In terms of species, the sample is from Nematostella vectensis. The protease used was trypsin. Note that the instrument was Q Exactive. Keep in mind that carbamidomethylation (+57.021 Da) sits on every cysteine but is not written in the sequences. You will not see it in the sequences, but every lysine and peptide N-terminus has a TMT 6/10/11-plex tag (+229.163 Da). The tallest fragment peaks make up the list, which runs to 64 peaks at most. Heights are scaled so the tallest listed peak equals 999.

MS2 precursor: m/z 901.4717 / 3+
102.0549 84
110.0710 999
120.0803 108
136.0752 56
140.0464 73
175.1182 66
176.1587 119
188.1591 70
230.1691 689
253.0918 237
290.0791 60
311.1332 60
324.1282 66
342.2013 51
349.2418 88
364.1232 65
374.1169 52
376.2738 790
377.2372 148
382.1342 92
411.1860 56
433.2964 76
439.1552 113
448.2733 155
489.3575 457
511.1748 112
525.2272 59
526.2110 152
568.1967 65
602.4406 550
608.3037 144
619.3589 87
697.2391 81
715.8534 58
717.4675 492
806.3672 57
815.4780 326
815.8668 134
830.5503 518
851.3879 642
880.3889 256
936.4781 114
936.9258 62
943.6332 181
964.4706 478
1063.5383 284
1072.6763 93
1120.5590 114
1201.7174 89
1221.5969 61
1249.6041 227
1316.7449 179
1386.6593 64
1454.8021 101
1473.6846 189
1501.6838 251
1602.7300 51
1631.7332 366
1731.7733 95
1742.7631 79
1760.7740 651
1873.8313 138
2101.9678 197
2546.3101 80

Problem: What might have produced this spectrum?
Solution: FACENIVGEHDEEIIDILK [confident]

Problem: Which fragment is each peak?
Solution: 102.0549 -> Imm-E; 110.0710 -> Imm-H; 120.0803 -> Imm-F; 230.1691 -> cleaved tag; 253.0918 -> HD internal; 290.0791 -> CE internal; 324.1282 -> GEH internal; 342.2013 -> IID internal; 349.2418 -> a1+; 364.1232 -> EHD-H2O internal; 374.1169 -> DEE internal; 376.2738 -> y1+; 377.2372 -> b1+; 382.1342 -> EHD internal; 439.1552 -> GEHD internal; 448.2733 -> b2+; 489.3575 -> y2+; 511.1748 -> EHDE internal; 602.4406 -> y3+; 608.3037 -> b3+; 717.4675 -> y4+; 815.8668 -> b12++; 830.5503 -> y5+; 851.3879 -> b5+; 880.3889 -> b13++; 936.4781 -> a6+; 936.9258 -> b14++; 943.6332 -> y6+; 964.4706 -> b6+; 1063.5383 -> b7+; 1072.6763 -> y7+; 1120.5590 -> b8+; 1201.7174 -> y8+; 1249.6041 -> b9+; 1316.7449 -> y9+; 1386.6593 -> b10+; 1473.6846 -> a11+; 1501.6838 -> b11+